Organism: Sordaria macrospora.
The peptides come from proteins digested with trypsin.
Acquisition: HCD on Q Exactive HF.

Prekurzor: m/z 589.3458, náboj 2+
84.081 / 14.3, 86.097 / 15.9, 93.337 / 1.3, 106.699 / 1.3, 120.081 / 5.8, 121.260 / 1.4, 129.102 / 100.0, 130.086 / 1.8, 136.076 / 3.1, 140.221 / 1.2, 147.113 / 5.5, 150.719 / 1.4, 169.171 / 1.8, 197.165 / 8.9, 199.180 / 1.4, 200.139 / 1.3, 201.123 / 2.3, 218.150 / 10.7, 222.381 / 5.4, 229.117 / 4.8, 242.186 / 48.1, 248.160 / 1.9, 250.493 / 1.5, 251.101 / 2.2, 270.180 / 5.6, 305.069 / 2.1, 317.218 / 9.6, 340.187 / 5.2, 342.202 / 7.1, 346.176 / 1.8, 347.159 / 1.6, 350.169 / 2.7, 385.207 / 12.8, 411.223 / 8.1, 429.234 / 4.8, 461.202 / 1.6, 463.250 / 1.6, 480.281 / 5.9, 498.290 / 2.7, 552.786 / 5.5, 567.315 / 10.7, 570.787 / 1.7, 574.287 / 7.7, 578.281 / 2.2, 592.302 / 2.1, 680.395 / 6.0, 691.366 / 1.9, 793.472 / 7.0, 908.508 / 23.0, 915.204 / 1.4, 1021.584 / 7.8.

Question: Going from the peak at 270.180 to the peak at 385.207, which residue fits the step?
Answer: The residue mass of aspartate (D) is 115.027, which matches the gap of 115.027.

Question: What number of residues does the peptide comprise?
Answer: The peptide is 10 residues long.

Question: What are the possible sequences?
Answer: (cam)-VLDLISYVAK
Match probability: 0.90

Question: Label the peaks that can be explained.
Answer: imm. K-NH3 84.081; imm. L/I 86.097; a1 129.102; y1-NH3 130.086; imm. Y 136.076; y1 147.113; y2-H2O 200.139; y2-NH3 201.123; y2 218.150; int(LD) 229.117; a2 242.186; int(SY) 251.101; b2 270.180; y3 317.218; int(LDL) 342.202; int(SYV) 350.169; b3 385.207; int(DLIS) 429.234; y4-NH3 463.250; y4 480.281; b4 498.290; y5 567.315; y6 680.395; y7 793.472; y8 908.508; y9 1021.584

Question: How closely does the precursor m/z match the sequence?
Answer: Since the calculated m/z is 589.3450, the error works out to +1.4 ppm.

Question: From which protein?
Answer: Glyceraldehyde-3-phosphate dehydrogenase (GPD, Q8WZN0), residues 323 to 332.

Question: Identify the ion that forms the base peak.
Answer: The m/z 129.102 peak is a1, meaning the first residue (V), charge 1+, minus CO.

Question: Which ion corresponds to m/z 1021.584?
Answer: m/z 1021.584 is due to y9, that is, the last 9 residues (LDLISYVAK), charge 1+.